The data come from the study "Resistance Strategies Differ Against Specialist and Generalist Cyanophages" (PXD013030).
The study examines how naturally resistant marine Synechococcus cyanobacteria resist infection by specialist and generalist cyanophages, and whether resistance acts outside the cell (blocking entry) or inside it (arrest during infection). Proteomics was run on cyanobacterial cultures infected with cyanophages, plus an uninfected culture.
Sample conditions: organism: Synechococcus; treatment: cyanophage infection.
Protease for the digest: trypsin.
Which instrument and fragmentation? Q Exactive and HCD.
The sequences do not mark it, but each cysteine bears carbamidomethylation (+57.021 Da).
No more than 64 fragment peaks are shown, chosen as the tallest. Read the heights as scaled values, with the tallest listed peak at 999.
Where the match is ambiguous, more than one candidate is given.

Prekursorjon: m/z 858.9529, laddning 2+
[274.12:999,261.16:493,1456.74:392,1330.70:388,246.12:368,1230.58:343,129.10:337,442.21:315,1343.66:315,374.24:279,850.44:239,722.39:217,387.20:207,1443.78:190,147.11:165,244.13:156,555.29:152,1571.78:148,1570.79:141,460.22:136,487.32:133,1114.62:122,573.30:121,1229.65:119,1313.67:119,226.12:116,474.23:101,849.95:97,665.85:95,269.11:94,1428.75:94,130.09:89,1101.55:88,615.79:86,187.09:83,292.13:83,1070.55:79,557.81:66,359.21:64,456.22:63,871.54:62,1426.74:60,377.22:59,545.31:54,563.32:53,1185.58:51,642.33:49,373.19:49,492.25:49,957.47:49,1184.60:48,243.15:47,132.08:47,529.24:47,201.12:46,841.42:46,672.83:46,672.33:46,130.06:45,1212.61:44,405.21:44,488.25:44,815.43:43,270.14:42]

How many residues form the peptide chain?
Peptide length = 14 residues.

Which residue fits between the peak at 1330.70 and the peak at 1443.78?
Observed difference: 113.08. Matching residue: leucine or isoleucine (L/I). Residue mass: 113.08.

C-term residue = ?
K = lysine.

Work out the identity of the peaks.
y1-H2O	129.10
y1-NH3	130.09
y1	147.11
y2-H2O	243.15
y2-NH3	244.13
a2	246.12
y2	261.16
b2	274.12
a3	359.21
y3	374.24
b3	387.20
y4	487.32
b4	488.25
y9++	557.81
b10++	615.79
y11++	665.85
b11++	672.33
b11++ iso1	672.83
y12++	722.39
y13++	815.43
parent-H2O++	849.95
parent-NH3++	850.44
y7	871.54
y9	1114.62
y10-NH3	1212.61
y10	1229.65
b10	1230.58
y11-NH3	1313.67
y11	1330.70
b11	1343.66
y12-NH3	1426.74
a12	1428.75
y12	1443.78
b12	1456.74
b13	1570.79
b13 iso1	1571.78

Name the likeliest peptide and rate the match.
SWITDNERVEILNK
Estimated confidence: 0.99
Other possibilities: none found

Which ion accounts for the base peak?
The signal at m/z 274.12 corresponds to b2, namely the first 2 residues (SW), charge 1+.

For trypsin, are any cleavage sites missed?
Uncut after R8; total 1.